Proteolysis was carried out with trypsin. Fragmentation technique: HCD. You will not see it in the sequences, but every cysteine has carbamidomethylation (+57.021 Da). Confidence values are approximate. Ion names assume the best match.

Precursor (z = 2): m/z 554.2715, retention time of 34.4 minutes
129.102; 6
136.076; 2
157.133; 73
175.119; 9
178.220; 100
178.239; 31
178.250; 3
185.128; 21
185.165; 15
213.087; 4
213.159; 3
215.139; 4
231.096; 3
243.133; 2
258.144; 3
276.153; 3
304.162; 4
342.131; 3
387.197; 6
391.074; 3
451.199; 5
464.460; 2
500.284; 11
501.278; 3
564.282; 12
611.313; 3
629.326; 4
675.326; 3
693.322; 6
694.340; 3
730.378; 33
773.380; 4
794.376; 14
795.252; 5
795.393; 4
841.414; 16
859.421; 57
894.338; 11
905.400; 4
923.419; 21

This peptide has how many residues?
Peptide length = 9 residues.

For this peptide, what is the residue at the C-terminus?
R = arginine.

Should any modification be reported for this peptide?
Yes (oxidation on M7).

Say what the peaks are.
a2 at 157.133, y7-CH4SO at 859.421, y6-CH4SO at 730.378, y7 at 923.419, b2 at 185.128, y6 at 794.376, y4 at 564.282, y4-CH4SO at 500.284, y1 at 175.119, y3-CH4SO at 387.197, y5 at 693.322, y3 at 451.199, y5-CH4SO at 629.326, y7-H2O at 905.400, y2 at 304.162

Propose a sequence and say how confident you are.
AIETELM[+15.9949]ER (almost certain, 99%)

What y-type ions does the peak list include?
y1, y2, y3, y4, y5, y6 and y7.

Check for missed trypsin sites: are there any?
Count: 0.

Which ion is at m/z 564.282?
m/z 564.282 corresponds to y4, i.e. the last 4 residues (LMER), charge 1+.